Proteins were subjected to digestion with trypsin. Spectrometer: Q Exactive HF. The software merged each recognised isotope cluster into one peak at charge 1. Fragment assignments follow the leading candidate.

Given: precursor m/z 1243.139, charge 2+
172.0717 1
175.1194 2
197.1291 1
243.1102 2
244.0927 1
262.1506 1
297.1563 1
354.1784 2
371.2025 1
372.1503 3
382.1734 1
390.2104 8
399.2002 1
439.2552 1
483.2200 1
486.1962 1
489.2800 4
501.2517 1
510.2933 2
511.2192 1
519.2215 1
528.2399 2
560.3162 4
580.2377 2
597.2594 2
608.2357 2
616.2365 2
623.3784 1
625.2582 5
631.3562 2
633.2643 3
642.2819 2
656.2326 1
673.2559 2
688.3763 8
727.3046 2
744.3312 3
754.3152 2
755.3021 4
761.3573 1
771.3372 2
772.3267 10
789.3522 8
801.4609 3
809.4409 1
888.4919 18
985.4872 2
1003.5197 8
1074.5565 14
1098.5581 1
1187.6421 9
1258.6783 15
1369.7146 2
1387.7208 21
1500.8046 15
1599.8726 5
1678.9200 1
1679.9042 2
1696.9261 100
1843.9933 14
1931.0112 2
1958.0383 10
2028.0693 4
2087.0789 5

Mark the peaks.
175.12 = y1 +R; 262.15 = y2 +S; 390.21 = y4 +GA; 489.28 = y5 +V; 560.32 = y6 +A; 631.36 = y7 +A; 688.38 = y8 +G; 801.46 = y9 +L; 888.49 = y10 +S; 1003.52 = y11 +D; 1074.56 = y12 +A; 1187.64 = y13 +L; 1258.68 = y14 +A; 1387.72 = y15 +E; 1500.80 = y16 +I; 1599.87 = y17 +V; 1696.93 = y18 +P; 1843.99 = y19 +F; 1958.04 = y20 +N; 2087.08 = y21 +E; 399.20 = b5; 528.24 = b6 +E; 642.28 = b7 +N; 789.35 = b8 +F; 1098.56 = b11 +PVI; 1369.71 = y15-H2O; 1678.92 = y18-H2O; 1679.90 = y18-NH3; 382.17 = b5-NH3; 511.22 = b6-NH3; 625.26 = b7-NH3; 771.34 = b8-H2O; 772.33 = b8-NH3; 371.20 = a5; 761.36 = a8; 172.07 = int. NG; 197.13 = int. PV; 243.11 = int. NGA; 244.09 = int. EN; 372.15 = int. NGAE; 439.26 = int. PVIE; 510.29 = int. PVIEA; 623.38 = int. PVIEAL

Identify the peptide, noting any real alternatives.
GVNGAENFPVIEALADSLGAAVGASR
Reliability: 99%

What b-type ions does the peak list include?
b5, b6, b7, b8 and b11.